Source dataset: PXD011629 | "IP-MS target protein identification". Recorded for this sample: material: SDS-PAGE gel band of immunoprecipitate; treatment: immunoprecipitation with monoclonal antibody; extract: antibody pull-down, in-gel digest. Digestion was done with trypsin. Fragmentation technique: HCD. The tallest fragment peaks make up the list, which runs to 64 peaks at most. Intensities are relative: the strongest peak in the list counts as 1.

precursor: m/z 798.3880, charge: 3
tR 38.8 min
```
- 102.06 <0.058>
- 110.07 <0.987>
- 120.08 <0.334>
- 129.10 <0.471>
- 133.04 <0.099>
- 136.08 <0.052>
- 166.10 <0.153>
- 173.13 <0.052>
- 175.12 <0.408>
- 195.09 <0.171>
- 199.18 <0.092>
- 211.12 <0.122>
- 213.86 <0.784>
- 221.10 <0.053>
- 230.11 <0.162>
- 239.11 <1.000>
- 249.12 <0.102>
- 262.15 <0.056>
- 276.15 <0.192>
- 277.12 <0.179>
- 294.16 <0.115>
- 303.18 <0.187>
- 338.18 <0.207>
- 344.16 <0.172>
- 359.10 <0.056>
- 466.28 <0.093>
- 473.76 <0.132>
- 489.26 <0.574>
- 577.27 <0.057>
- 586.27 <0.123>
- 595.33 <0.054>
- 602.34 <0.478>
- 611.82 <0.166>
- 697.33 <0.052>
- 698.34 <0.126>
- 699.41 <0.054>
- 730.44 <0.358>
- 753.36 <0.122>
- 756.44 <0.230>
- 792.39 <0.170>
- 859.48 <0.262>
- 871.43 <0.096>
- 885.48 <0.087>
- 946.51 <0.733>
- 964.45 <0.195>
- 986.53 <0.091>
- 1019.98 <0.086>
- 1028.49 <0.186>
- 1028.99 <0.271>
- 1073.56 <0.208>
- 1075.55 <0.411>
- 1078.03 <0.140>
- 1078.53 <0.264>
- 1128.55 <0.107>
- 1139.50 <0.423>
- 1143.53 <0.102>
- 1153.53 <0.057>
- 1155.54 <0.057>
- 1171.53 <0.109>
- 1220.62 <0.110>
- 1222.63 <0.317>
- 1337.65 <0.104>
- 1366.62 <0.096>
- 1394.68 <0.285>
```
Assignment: HTVKFEEQGDFESEKLWQR - very high, 99%
Modifications: none
Error: -1.1 ppm
Matched intensity: 69%
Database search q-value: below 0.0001
Source protein: Oxysterol-binding protein-related protein 8 (OSBPL8, Q9BZF1)
Species: Homo sapiens
Measured neutral mass: 2392.142 Da
Residues the ladder does not order: F5-E7
What each peak is: y(1) (175.12); y(2) (303.18); y(3) (489.26); y(4) (602.34); y(5) (730.44); y(6) (859.48); y(7) (946.51); y(7)++ (473.76); y(8) (1075.55); y(9) (1222.63); y(9)++ (611.82); y(10) (1337.65); y(11) (1394.68); y(15)++ (964.45); y(16)++ (1028.49); y(17)++ (1078.03); y(18)++ (1128.55); b(2) (239.11); b(3) (338.18); b(4) (466.28); b(7) (871.43); b(10) (1171.53); b(10)++ (586.27); y(12)-NH3++ (753.36); y(16)-NH3++ (1019.98); b(2)-H2O (221.10); b(5)-H2O (595.33); b(10)-H2O (1153.53); b(10)-H2O++ (577.27); a(2) (211.12); prec-H2O+++ (792.39); internal-FE-CO (249.12); internal-FE (277.12); imm. E (102.06); imm. H (110.07); imm. F (120.08); y(16)++ M+1 (1028.99); y(17)++ M+1 (1078.53)